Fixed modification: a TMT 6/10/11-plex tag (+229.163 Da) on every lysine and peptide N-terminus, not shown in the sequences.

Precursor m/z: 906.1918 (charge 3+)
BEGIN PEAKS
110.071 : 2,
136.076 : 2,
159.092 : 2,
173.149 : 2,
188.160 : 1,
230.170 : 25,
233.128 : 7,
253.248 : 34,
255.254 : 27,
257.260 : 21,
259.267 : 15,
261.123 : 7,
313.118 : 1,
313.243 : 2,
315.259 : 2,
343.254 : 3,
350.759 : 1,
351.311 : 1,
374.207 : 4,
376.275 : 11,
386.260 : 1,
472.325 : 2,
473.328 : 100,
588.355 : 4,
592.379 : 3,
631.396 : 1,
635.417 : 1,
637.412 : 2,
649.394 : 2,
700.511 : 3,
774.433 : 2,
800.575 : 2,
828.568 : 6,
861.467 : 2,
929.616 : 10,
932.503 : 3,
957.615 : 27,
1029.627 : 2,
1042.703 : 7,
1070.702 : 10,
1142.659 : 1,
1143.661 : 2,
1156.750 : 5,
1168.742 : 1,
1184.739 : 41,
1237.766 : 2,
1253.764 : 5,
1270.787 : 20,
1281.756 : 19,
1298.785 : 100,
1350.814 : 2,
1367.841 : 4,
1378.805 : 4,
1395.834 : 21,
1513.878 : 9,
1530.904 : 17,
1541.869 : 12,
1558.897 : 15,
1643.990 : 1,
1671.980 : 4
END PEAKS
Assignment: IKQELNNPYLLASWDPK
Match confidence: 99%
Modified residues: only the fixed ones | Elemental formula: C118[13C]12H205N26[15N]3O33 | Precursor mass error: -1.2 ppm | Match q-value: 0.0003 | Protein: Leucine-rich repeat-containing N-terminal plant-type domain-containing protein (KIW84_032388, A0A9D5AYM3) | Residues: 60-76 | Taxon: Pisum sativum | Observed mass: 2715.554 Da
Assignments:
| m/z | ion |
|---|---|
| 136.076 | imm. Y |
| 159.092 | imm. W |
| 230.170 | whole tag |
| 233.128 | internal-PY-CO |
| 261.123 | internal-PY |
| 315.259 | a1+ |
| 343.254 | b1+ |
| 350.759 | b2++ |
| 374.207 | internal-PYL |
| 376.275 | y1+ |
| 473.328 | y2+ |
| 588.355 | y3+ |
| 700.511 | b2+ |
| 774.433 | y4+ |
| 800.575 | a3+ |
| 828.568 | b3+ |
| 861.467 | y5+ |
| 929.616 | a4+ |
| 932.503 | y6+ |
| 957.615 | b4+ |
| 1042.703 | a5+ |
| 1070.702 | b5+ |
| 1156.750 | a6+ |
| 1184.739 | b6+ |
| 1270.787 | a7+ |
| 1281.756 | b7-NH3+ |
| 1298.785 | b7+ |
| 1367.841 | a8+ |
| 1378.805 | b8-NH3+ |
| 1395.834 | b8+ |
| 1530.904 | a9+ |
| 1541.869 | b9-NH3+ |
| 1558.897 | b9+ |
| 1643.990 | a10+ |
| 1671.980 | b10+ |

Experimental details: Derived from Lathyrus oleraceus subsp. oleraceus. Conditions of this sample: material: seed protein isolate. Proteolytic enzyme: trypsin. These spectra were measured on Q Exactive.